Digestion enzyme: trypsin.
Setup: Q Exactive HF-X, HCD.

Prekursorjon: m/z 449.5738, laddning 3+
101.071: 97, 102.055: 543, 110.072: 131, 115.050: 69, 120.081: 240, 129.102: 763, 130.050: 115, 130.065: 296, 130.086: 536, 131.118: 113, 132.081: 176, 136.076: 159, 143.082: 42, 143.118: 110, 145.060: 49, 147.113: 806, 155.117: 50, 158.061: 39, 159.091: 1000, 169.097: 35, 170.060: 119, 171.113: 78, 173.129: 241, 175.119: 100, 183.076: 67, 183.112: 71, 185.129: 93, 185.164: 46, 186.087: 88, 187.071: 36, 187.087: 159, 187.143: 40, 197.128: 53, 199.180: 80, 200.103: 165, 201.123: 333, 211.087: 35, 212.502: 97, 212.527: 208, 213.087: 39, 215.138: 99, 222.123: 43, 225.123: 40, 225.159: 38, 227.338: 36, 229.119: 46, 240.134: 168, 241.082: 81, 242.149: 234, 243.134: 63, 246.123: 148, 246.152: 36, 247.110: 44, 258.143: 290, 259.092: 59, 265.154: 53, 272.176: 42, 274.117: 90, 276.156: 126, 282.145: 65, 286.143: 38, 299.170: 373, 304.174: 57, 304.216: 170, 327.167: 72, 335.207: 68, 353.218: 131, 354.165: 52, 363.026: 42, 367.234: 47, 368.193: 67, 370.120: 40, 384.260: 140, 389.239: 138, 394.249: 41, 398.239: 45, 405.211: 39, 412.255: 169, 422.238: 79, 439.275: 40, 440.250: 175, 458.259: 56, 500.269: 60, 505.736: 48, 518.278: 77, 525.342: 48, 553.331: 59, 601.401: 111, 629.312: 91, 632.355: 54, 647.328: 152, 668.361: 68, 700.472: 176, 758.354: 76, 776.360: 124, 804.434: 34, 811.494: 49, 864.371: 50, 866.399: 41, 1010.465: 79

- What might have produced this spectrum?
  EKLSIEEELEK (99%)

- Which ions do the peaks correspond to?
  147.11 y1+
276.16 y2+
389.24 y3+
518.28 y4+
647.33 y5+
776.36 y6+
258.14 b2+
458.26 b4+
129.10 y1-H2O+
130.09 y1-NH3+
500.27 y4-H2O+
629.31 y5-H2O+
758.35 y6-H2O+
240.13 b2-H2O+
353.22 b3-H2O+
440.25 b4-H2O+
553.33 b5-H2O+
102.06 a1+